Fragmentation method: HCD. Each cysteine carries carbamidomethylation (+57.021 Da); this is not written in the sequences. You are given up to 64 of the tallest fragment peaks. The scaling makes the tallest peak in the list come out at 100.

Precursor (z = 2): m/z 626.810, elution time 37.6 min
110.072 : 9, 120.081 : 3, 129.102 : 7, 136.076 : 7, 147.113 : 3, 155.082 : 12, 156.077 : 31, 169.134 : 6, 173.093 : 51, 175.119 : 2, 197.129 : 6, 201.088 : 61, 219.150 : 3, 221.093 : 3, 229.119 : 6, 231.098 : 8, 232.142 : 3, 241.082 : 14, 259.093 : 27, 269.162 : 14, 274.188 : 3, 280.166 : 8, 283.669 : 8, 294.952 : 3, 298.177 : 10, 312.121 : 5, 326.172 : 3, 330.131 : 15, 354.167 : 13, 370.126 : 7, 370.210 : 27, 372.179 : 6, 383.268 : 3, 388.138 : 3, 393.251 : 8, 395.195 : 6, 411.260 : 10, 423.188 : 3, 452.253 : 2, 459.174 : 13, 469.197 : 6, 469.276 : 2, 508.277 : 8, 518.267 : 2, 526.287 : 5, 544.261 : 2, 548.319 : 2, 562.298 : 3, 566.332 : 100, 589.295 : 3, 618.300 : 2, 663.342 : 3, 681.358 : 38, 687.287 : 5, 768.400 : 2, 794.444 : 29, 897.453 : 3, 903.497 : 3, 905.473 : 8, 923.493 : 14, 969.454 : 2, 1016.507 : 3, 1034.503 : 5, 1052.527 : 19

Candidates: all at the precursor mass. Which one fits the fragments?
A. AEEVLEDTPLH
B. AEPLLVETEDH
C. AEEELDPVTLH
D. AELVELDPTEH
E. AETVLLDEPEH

Choice C, AEEELDPVTLH. Matches among the b and y ions: 6 for A, 3 for B, 14 for C, 3 for D and 3 for E.

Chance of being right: 99%
Peak labels: immonium H 110.07, y1 156.08, internal-PV-CO 169.13, a2 173.09, internal-PV 197.13, b2 201.09, internal-LD 229.12, internal-EE-CO 231.10, internal-EE-H2O 241.08, internal-EE 259.09, y2 269.16, internal-PVT-H2O 280.17, y5^2 283.67, internal-PVT 298.18, b3-H2O 312.12, internal-LDP 326.17, b3 330.13, internal-EEL-H2O 354.17, internal-EEE-H2O 370.13, y3 370.21, internal-EEL 372.18, internal-EEE 388.14, internal-PVTL 411.26, b4 459.17, y4 469.28, y5-H2O 548.32, y5 566.33, parent-NH3^2 618.30, y6-H2O 663.34, y6 681.36, b6 687.29, y7 794.44, y8-H2O 905.47, y8 923.49, y9 1052.53